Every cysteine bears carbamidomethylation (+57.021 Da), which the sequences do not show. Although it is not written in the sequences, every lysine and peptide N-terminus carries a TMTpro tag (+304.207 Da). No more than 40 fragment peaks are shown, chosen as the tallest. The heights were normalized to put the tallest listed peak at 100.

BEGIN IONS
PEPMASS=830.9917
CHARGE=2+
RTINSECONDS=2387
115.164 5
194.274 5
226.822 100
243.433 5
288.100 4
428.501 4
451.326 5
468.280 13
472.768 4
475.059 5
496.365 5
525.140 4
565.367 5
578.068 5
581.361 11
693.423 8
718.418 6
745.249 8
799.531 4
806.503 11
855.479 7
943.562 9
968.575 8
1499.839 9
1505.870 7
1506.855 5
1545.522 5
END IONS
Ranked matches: {"YIHHLQNK": "firm"}
Modifications: only the fixed ones | Molecular formula: C64[13C]14H123N17[15N]4O18 | Calculated mass: 1659.9706 Da | Error: -1.1 ppm | Cleavages seen: 7 of 7 | Neutral mass: 1659.969 Da
Marked peaks:
m/z 451.326: y1
m/z 468.280: b1
m/z 565.367: y2
m/z 581.361: b2
m/z 693.423: y3
m/z 718.418: b3
m/z 806.503: y4
m/z 855.479: b4
m/z 943.562: y5
m/z 968.575: b5

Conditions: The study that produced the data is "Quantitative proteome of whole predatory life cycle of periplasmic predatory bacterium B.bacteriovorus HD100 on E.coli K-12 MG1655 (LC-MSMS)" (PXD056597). Sample organism: Bdellovibrio bacteriovorus HD100. Recorded for this sample: strain: HD100 and K-12 MG1655; material: cell pellet; genotype: wild type; medium: Ca/HEPES buffer. Digestion of the proteins employed trypsin. The data come from Orbitrap Fusion Lumos.